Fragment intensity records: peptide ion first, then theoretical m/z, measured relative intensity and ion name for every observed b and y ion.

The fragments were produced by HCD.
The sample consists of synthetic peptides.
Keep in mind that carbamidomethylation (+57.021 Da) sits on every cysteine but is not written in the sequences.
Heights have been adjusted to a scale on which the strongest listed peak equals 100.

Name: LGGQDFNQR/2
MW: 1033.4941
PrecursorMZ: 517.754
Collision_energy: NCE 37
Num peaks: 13
171.113 42 b2
175.119 28 y1
228.134 9 b3
282.648 2 y4++
303.178 18 y2
356.193 2 b4
417.220 36 y3
471.220 1 b5
564.289 84 y4
679.316 78 y5
807.374 10 y6
864.396 33 y7
921.417 100 y8

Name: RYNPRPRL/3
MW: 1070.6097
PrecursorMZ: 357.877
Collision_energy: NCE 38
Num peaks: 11
132.102 6 y1
288.203 9 y2
319.708 8 y5++
344.188 14 b5++
376.730 5 y6++
385.256 100 y3
392.714 14 b6++
434.215 83 b3
458.262 21 y7++
531.267 18 b4
638.410 4 y5

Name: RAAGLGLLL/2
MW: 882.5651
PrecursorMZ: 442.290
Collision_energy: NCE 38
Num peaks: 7
132.102 21 y1
245.186 15 y2
356.204 6 b4
469.288 5 b5
526.310 100 b6
639.394 79 b7
752.478 9 b8

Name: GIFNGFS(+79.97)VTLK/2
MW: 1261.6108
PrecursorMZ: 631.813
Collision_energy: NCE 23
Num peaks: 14
147.113 13 y1
171.113 22 b2
260.197 7 y2
318.181 14 b3
361.245 20 y3
432.224 12 b4
460.313 7 y4
473.226 6 y8++
546.760 100 y9++
627.311 18 y5
774.380 8 y6
831.401 45 y7
945.444 49 y8
1092.513 42 y9

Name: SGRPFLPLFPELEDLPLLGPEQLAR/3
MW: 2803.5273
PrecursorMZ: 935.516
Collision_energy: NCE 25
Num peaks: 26
547.322 38 y10++
603.864 3 y11++
621.338 3 b11++
658.367 15 b6
677.880 6 b12++
713.394 18 y6
742.401 6 b13++
770.416 71 y7
799.914 21 b14++
856.456 35 b15++
868.504 9 b8
883.500 18 y8
895.488 6 y16++
904.983 9 b16++
961.525 18 b17++
996.584 6 y9
1015.572 41 b9
1018.067 15 b18++
1046.578 6 b19++
1093.636 100 y10
1206.720 6 y11
1241.668 6 b11
1321.747 6 y12
1450.790 3 y13
1598.821 3 b14
1711.905 9 b15

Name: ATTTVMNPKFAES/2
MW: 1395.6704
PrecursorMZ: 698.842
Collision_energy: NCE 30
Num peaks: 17
106.050 13 y1
173.092 28 b2
235.092 8 y2
274.140 5 b3
375.187 12 b4
453.198 5 y4
474.256 8 b5
581.293 11 y5
646.321 6 b12++
678.346 100 y6
792.389 36 y7
923.429 65 y8
1022.498 25 y9
1091.555 14 b10
1123.545 19 y10
1162.593 12 b11
1224.593 16 y11

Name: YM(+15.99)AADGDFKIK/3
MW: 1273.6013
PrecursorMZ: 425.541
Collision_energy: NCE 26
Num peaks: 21
147.113 31 y1
260.197 27 y2
268.184 100 y4++
311.106 31 b2
325.697 9 y5++
354.208 33 y6++
382.143 15 b3
388.292 21 y3
411.721 23 y7++
447.240 35 y8++
453.180 9 b4
482.759 89 y9++
535.360 37 y4
556.276 47 y10++
568.207 16 b5
625.229 7 b6
650.387 10 y5
707.409 29 y6
740.256 11 b7
822.436 45 y7
893.473 16 y8

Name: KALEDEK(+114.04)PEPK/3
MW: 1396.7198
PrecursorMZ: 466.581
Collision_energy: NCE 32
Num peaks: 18
147.113 7 y1
200.139 2 b2
235.634 13 y4++
244.166 100 y2
313.223 5 b3
356.703 2 y5++
373.208 3 y3
442.266 5 b4
464.740 3 b7++
470.261 72 y4
557.293 17 b5
577.788 2 b9++
686.336 15 b6
712.399 4 y5
841.441 1 y6
928.473 4 b7
956.468 2 y7
1085.511 2 y8

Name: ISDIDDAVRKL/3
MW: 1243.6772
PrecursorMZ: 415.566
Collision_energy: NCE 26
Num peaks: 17
132.102 2 y1
201.123 32 b2
260.197 3 y2
293.705 4 y5++
316.150 7 b3
351.219 5 y6++
408.732 14 y7++
416.298 9 y3
465.274 32 y8++
515.366 9 y4
522.788 29 y9++
557.299 9 b10++
566.304 100 y10++
586.404 15 y5
701.430 17 y6
816.457 38 y7
929.541 6 y8